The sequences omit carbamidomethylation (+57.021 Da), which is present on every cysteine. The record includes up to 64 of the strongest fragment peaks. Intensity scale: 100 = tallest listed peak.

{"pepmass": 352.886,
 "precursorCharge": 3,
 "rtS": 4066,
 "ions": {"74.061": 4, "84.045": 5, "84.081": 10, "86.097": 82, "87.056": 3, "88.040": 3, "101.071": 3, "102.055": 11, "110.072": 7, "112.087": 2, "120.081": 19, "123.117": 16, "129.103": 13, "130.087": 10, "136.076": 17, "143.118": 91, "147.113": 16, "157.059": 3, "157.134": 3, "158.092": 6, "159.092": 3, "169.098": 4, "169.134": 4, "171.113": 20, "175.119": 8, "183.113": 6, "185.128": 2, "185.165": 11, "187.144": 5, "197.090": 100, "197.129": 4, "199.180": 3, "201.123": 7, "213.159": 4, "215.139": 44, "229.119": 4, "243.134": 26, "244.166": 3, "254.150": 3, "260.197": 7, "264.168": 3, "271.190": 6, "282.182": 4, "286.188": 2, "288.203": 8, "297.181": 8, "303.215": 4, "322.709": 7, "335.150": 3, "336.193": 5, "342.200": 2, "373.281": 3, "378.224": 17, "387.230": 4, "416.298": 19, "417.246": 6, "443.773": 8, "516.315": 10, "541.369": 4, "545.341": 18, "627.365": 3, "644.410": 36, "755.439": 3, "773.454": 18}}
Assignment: AVLEVELRK (high, 99%)
Elemental formula: C47H85N13O14
Calculated monoisotopic mass: 1055.6339 Da
Bond coverage: 7 of 8
From protein: Ubiquitin fusion degradation protein 1 homolog (ufd-1, Q19584)
Location: 144-152
Species: Caenorhabditis elegans
Stretches of unproven order: A1-V2
What each peak is: [(147.113, "y1"), (74.061, "y1++"), (303.215, "y2"), (416.298, "y3"), (545.341, "y4"), (644.410, "y5"), (322.709, "y5++"), (773.454, "y6"), (387.230, "y6++"), (443.773, "y7++"), (171.113, "b2"), (129.103, "y1-H2O"), (130.087, "y1-NH3"), (286.188, "y2-NH3"), (264.168, "y4-H2O++"), (755.439, "y6-H2O"), (378.224, "y6-H2O++"), (143.118, "a2"), (185.165, "internal VL-CO"), (201.123, "internal EV-CO"), (213.159, "internal VL"), (215.139, "internal LE-CO"), (229.119, "internal EV"), (243.134, "internal LE"), (84.045, "imm(E-H2O)"), (84.081, "imm(K-NH3)"), (86.097, "imm(L/I)"), (102.055, "imm(E)"), (112.087, "imm(R-NH3)")]

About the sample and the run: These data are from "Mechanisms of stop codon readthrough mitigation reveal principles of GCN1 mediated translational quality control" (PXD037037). Species in the dataset: Caenorhabditis elegans and Homo sapiens. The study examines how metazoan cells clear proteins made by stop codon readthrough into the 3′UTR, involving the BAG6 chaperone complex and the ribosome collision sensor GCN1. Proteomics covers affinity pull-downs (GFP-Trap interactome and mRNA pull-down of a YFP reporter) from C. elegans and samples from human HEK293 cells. For digestion, trypsin was used. Instrument: Q Exactive HF (fragmentation by HCD).